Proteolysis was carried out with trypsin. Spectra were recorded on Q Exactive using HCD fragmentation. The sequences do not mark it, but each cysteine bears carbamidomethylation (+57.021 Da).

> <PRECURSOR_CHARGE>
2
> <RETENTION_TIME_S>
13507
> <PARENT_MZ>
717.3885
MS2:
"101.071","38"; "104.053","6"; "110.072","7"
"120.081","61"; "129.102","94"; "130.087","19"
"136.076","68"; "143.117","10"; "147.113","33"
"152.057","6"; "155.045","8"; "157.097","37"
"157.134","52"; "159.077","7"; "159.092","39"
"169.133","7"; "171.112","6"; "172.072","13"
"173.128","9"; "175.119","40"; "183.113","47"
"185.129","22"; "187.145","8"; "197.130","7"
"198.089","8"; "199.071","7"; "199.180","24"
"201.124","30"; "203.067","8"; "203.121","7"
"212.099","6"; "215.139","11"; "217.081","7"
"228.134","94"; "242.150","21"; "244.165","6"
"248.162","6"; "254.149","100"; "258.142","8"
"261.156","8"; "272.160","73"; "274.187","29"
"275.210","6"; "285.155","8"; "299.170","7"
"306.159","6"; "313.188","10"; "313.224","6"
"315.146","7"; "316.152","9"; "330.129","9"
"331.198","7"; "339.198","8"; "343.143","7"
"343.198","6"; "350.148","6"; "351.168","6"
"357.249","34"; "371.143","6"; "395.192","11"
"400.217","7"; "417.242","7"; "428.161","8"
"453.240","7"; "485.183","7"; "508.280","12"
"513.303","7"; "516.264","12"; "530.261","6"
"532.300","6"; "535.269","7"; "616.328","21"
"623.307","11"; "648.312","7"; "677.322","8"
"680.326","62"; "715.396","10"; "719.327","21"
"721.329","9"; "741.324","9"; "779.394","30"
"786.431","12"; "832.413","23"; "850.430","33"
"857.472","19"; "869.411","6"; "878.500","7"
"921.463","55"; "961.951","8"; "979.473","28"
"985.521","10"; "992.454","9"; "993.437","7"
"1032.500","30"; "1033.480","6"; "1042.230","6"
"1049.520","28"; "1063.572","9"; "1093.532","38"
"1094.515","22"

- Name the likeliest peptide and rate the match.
  ISAIQAAVGDLM[+15.9949]TK, near certain, 99%

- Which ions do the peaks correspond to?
  147.113 y1; 248.162 y2; 395.192 y3; 508.280 y4; 623.307 y5; 680.326 y6; 779.394 y7; 850.430 y8; 921.463 y9; 1049.520 y10; 201.124 b2; 272.160 b3; 513.303 b5; 129.102 y1-H2O; 130.087 y1-NH3; 331.198 y3-CH4SO; 616.328 y6-CH4SO; 715.396 y7-CH4SO; 786.431 y8-CH4SO; 832.413 y8-H2O; 857.472 y9-CH4SO; 1032.500 y10-NH3; 516.264 y10-H2O++; 183.113 b2-H2O; 254.149 b3-H2O; 173.128 a2; 244.165 a3; 228.134 int AVG; 242.150 int AAV; 299.170 int AAVG; 313.188 int AIQ; 400.217 int SAIQ; 101.071 Imm-Q; 104.053 Imm-M

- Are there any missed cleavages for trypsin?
  None.

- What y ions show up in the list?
  y1, y2, y3, y4, y5, y6, y7, y8, y9 and y10.

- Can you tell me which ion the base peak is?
  The ion b3-H2O accounts for m/z 254.149: the first 3 residues (ISA), charge 1+ after loss of water.

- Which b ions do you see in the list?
  b2, b3 and b5.